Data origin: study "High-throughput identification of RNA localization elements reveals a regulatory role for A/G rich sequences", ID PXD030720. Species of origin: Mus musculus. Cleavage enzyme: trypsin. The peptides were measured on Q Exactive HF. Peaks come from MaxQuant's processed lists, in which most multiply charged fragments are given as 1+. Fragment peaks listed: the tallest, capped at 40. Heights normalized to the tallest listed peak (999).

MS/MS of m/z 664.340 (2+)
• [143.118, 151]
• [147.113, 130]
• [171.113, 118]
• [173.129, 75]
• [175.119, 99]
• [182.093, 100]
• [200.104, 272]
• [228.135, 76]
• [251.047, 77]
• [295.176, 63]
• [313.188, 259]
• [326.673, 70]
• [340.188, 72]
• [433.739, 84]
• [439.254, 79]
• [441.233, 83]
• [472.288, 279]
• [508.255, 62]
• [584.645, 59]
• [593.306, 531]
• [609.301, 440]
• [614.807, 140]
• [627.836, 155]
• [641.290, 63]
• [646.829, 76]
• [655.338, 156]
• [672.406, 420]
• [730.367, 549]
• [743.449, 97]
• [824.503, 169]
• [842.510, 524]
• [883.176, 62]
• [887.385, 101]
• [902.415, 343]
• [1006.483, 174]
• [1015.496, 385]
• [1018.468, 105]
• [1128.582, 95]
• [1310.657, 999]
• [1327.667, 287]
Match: QAILGDHPSSFR
Confidence: confident, 99%
Alternatives: nothing close
PTMs: none
Chemical formula: C58H90N18O18
Calculated mass: 1326.6680 Da
Explained intensity: 36%
Cleavages seen: 6 of 11
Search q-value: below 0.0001
Species: Mus musculus
Residues whose order the peaks leave open: Q1-A2, G5-D6, P8-F11
Peak annotations: 730.367 -> y6, 593.306 -> y5, 1015.496 -> y9, 902.415 -> y8, 200.104 -> b2, 313.188 -> b3, 655.338 -> p-H2O++, 182.093 -> b2-H2O, 175.119 -> y1, 1128.582 -> y10, 295.176 -> b3-H2O, 508.255 -> y9++